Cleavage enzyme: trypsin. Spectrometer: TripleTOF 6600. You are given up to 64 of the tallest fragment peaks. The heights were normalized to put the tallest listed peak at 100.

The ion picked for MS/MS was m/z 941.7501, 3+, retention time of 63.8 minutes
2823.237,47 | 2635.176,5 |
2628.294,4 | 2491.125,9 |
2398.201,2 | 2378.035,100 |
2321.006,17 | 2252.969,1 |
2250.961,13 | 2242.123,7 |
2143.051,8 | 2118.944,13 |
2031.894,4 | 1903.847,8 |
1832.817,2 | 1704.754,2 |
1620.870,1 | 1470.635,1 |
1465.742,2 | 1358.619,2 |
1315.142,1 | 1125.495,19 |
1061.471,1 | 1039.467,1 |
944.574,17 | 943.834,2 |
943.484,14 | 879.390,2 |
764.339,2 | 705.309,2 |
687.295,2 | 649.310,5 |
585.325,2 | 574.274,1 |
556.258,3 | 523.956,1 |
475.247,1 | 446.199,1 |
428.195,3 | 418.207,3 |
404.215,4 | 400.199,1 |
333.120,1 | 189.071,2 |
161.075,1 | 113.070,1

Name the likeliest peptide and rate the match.
GMGSLGAMSQAQGSSDRYFQDSSAGAEK
Conf.: very high

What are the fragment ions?
y23+ at 2378.035, p+ at 2823.237, y21++ at 1125.495, y22+ at 2321.006, y20+ at 2118.944, y24+ at 2491.125, y18+ at 1903.847, y26+ at 2635.176, y7+ at 649.310, y19+ at 2031.894, y4+ at 404.215, b5-H2O+ at 428.195, b7-H2O+ at 556.258, b2+ at 189.071, b8+ at 705.309, y16+ at 1704.754, y17+ at 1832.817, y12+ at 1358.619, b8-H2O+ at 687.295, y8+ at 764.339, a2+ at 161.075, y10+ at 1039.467, b5+ at 446.199, b7+ at 574.274, b4+ at 333.120, y5+ at 475.247

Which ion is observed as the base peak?
The peak at m/z 2378.035 is y23+: the last 23 residues (GAMSQAQGSSDRYFQDSSAGAEK), charge 1+.